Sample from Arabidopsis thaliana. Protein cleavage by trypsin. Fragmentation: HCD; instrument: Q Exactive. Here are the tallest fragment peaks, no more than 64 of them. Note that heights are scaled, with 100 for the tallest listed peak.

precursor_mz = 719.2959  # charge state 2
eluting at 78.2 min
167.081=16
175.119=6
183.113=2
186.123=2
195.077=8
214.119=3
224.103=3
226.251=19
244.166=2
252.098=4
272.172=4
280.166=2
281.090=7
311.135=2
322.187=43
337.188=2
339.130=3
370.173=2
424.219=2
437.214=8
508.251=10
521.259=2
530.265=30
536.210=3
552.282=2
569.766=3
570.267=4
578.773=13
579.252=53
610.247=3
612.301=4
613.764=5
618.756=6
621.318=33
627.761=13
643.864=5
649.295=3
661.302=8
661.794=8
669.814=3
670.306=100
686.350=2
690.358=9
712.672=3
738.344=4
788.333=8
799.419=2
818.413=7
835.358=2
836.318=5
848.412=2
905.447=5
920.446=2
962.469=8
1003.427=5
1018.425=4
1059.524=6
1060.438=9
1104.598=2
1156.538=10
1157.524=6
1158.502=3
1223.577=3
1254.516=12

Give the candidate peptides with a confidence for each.
LS(ph)PGSQS(ph)LADFR
Confidence: 0.99

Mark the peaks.
670.306,precursor-H3PO4²⁺
579.252,y10²⁺
322.187,y2
530.265,y10-H3PO4²⁺
508.251,y4
1060.438,y9
690.358,y6-H3PO4
962.469,y9-H3PO4
437.214,y3
788.333,y6
281.090,b2
818.413,y7-H3PO4
175.119,y1
1059.524,y10-H3PO4
613.764,y11-H3PO4²⁺
905.447,y8-H3PO4
1003.427,y8
1018.425,b10-H3PO4
337.188,b4-H3PO4
370.173,internal-PGSQ
280.166,b3-H3PO4
183.113,b2-H3PO4
552.282,b6-H3PO4
424.219,b5-H3PO4